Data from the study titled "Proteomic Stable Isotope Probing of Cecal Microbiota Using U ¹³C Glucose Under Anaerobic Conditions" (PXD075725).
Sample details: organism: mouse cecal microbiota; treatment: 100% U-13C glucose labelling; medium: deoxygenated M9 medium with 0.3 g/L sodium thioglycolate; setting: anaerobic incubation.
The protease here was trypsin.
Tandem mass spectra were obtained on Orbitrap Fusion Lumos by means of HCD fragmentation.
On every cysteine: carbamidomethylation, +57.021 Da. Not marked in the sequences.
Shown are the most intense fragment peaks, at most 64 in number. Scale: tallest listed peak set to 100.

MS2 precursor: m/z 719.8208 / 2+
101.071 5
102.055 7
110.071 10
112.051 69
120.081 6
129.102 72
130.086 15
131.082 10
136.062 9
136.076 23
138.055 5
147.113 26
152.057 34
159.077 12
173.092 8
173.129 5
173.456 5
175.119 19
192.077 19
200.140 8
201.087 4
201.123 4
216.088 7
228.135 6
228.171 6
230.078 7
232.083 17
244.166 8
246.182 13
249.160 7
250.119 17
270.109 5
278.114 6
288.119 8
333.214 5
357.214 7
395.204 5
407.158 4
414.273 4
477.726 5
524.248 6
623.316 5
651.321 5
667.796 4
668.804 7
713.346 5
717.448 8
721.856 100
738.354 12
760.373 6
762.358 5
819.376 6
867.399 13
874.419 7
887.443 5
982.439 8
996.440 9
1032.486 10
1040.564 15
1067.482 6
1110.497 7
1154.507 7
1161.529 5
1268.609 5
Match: NYEGTNHVEGYR (99%)
Modifications: none | Elemental formula: C61H87N19O22 | Calculated mass: 1437.6273 Da | Share of listed intensity explained: 17%
Fragment ions:
mz,ion
102.055,immonium E
110.071,immonium H
136.076,immonium Y
175.119,y1
250.119,a2
278.114,b2
395.204,y3
407.158,b3
524.248,y4
623.316,y5
760.373,y6
874.419,y7
1032.486,y9
1161.529,y10